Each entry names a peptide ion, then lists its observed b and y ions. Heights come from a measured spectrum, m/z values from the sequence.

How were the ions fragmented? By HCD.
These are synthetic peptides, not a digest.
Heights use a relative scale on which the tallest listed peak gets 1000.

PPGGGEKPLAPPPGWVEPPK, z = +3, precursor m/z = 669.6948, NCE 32
mz: 147.1128, int: 340 [y1]; mz: 171.1128, int: 58 [y3^2]; mz: 195.1128, int: 91 [b2]; mz: 244.1656, int: 477 [y2]; mz: 341.2183, int: 872 [y3]; mz: 360.6874, int: 92 [b8^2]; mz: 417.2294, int: 78 [b9^2]; mz: 452.7480, int: 347 [b10^2];
mz: 455.2451, int: 135 [y8^2]; mz: 470.2609, int: 75 [y4]; mz: 495.2198, int: 136 [b6]; mz: 501.2744, int: 171 [b11^2]; mz: 503.7715, int: 732 [y9^2]; mz: 552.2979, int: 1000 [y10^2]; mz: 623.3148, int: 400 [b7]; mz: 720.3675, int: 213 [b8];
mz: 833.9330, int: 162 [b17^2]; mz: 904.4887, int: 705 [b10]; mz: 909.4828, int: 410 [y8]; mz: 955.5121, int: 109 [y19^2]; mz: 1006.5356, int: 604 [y9]; mz: 1103.5884, int: 570 [y10]

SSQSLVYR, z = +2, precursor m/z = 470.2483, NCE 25
mz: 175.0713, int: 243 [b2]; mz: 175.1190, int: 80 [y1]; mz: 275.6710, int: 15 [y4^2]; mz: 303.1299, int: 60 [b3]; mz: 319.1870, int: 2 [y5^2]; mz: 338.1823, int: 333 [y2]; mz: 383.2163, int: 207 [y6^2]; mz: 390.1619, int: 79 [b4];
mz: 426.7323, int: 64 [y7^2]; mz: 437.2507, int: 408 [y3]; mz: 503.2460, int: 28 [b5]; mz: 550.3348, int: 289 [y4]; mz: 602.3144, int: 15 [b6]; mz: 637.3668, int: 1000 [y5]; mz: 765.4254, int: 394 [y6]; mz: 852.4574, int: 20 [y7]

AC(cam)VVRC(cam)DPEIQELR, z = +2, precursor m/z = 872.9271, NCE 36
mz: 175.1190, int: 205 [y1]; mz: 232.0750, int: 220 [b2]; mz: 288.2030, int: 302 [y2]; mz: 331.1435, int: 153 [b3]; mz: 417.2456, int: 14 [y3]; mz: 430.2119, int: 28 [b4]; mz: 431.1889, int: 14 [b7^2]; mz: 544.2366, int: 40 [b9^2];
mz: 545.3042, int: 37 [y4]; mz: 586.3130, int: 55 [b5]; mz: 658.3882, int: 131 [y5]; mz: 707.8590, int: 8 [y11^2]; mz: 729.3292, int: 11 [b12^2]; mz: 746.3436, int: 26 [b6]; mz: 757.3932, int: 11 [y12^2]; mz: 787.4308, int: 11 [y6];
mz: 861.3705, int: 850 [b7]; mz: 884.4836, int: 1000 [y7]; mz: 999.5106, int: 51 [y8]; mz: 1087.4659, int: 177 [b9]; mz: 1159.5413, int: 75 [y9]; mz: 1200.5500, int: 55 [b10]; mz: 1328.6085, int: 24 [b11]; mz: 1457.6511, int: 67 [b12]

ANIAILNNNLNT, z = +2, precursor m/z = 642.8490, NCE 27
mz: 120.0655, int: 299 [y1]; mz: 186.0873, int: 721 [b2]; mz: 234.1084, int: 326 [y2]; mz: 299.1714, int: 722 [b3]; mz: 370.2085, int: 1000 [b4]; mz: 461.2354, int: 57 [y4]; mz: 483.2926, int: 446 [b5]; mz: 596.3766, int: 91 [b6];
mz: 689.3213, int: 93 [y6]; mz: 802.4053, int: 202 [y7]; mz: 915.4894, int: 100 [y8]; mz: 938.5054, int: 216 [b9]; mz: 1051.5895, int: 439 [b10]

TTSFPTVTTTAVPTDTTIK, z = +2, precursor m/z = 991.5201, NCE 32
mz: 147.1128, int: 30 [y1]; mz: 203.1026, int: 171 [b2]; mz: 260.1969, int: 20 [y2]; mz: 290.1347, int: 99 [b3]; mz: 361.2445, int: 37 [y3]; mz: 437.2031, int: 28 [b4]; mz: 462.2922, int: 116 [y4]; mz: 577.3192, int: 31 [y5];
mz: 678.3668, int: 25 [y6]; mz: 734.3719, int: 13 [b7]; mz: 773.4222, int: 88 [y15^2]; mz: 775.4196, int: 1000 [y7]; mz: 835.4196, int: 12 [b8]; mz: 846.9564, int: 23 [y16^2]; mz: 874.4880, int: 200 [y8]; mz: 945.5251, int: 185 [y9];
mz: 1046.5729, int: 169 [y10]; mz: 1147.6205, int: 201 [y11]; mz: 1207.6205, int: 11 [b12]; mz: 1248.6682, int: 355 [y12]; mz: 1347.7366, int: 94 [y13]; mz: 1448.7843, int: 45 [y14]; mz: 1545.8370, int: 354 [y15]

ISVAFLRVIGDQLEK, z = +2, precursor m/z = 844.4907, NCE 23
mz: 147.1128, int: 254 [y1]; mz: 276.1554, int: 218 [y2]; mz: 389.2395, int: 110 [y3]; mz: 517.2980, int: 1000 [y4]; mz: 518.2973, int: 138 [b5]; mz: 650.3746, int: 116 [b12^2]; mz: 689.3464, int: 283 [y6]; mz: 694.8984, int: 101 [y12^2];
mz: 706.9166, int: 105 [b13^2]; mz: 771.4379, int: 201 [b14^2]; mz: 802.4305, int: 242 [y7]; mz: 901.4989, int: 99 [y8]; mz: 999.6349, int: 348 [b9]; mz: 1171.6833, int: 991 [b11]; mz: 1299.7419, int: 168 [b12]; mz: 1412.8260, int: 184 [b13];
mz: 1541.8687, int: 327 [b14]

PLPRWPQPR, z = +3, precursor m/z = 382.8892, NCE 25
mz: 175.1190, int: 14 [y1]; mz: 211.1441, int: 52 [b2]; mz: 249.1452, int: 3 [y4^2]; mz: 272.1717, int: 14 [y2]; mz: 400.2303, int: 2 [y3]; mz: 420.2354, int: 9 [y6^2]; mz: 464.2980, int: 2 [b4]; mz: 468.7617, int: 1000 [y7^2];
mz: 497.2831, int: 17 [y4]; mz: 525.3038, int: 138 [y8^2]; mz: 650.3773, int: 59 [b5]; mz: 683.3624, int: 21 [y5]

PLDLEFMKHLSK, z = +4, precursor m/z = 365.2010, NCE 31
mz: 147.1128, int: 120 [y1]; mz: 174.1181, int: 9 [y3^2]; mz: 211.1441, int: 138 [b2]; mz: 234.1448, int: 218 [y2]; mz: 242.6475, int: 21 [y4^2]; mz: 297.5021, int: 45 [y7^3]; mz: 306.6950, int: 36 [y5^2]; mz: 326.1711, int: 1000 [b3];
mz: 347.2289, int: 121 [y3]; mz: 372.2153, int: 99 [y6^2]; mz: 378.2110, int: 5 [y9^3]; mz: 439.2551, int: 179 [b4]; mz: 445.7495, int: 110 [y7^2]; mz: 484.2878, int: 235 [y4]; mz: 510.2708, int: 60 [y8^2]; mz: 566.8128, int: 21 [y9^2];
mz: 568.2977, int: 40 [b5]; mz: 612.3828, int: 174 [y5]; mz: 624.3263, int: 30 [y10^2]; mz: 715.3661, int: 7 [b6]; mz: 743.4233, int: 82 [y6]; mz: 890.4917, int: 37 [y7]; mz: 1019.5342, int: 17 [y8]

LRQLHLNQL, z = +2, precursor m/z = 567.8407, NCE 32
mz: 132.1019, int: 22 [y1]; mz: 260.1605, int: 124 [y2]; mz: 270.1924, int: 72 [b2]; mz: 324.7007, int: 591 [b5^2]; mz: 374.2034, int: 116 [y3]; mz: 381.2427, int: 301 [b6^2]; mz: 398.2510, int: 90 [b3]; mz: 438.2641, int: 1000 [b7^2];
mz: 487.2875, int: 28 [y4]; mz: 502.2934, int: 636 [b8^2]; mz: 511.3351, int: 289 [b4]; mz: 624.3464, int: 102 [y5]; mz: 648.3940, int: 825 [b5]; mz: 737.4304, int: 9 [y6]; mz: 761.4781, int: 446 [b6]; mz: 865.4890, int: 15 [y7];
mz: 875.5210, int: 329 [b7]; mz: 1003.5796, int: 13 [b8]; mz: 1021.5901, int: 17 [y8]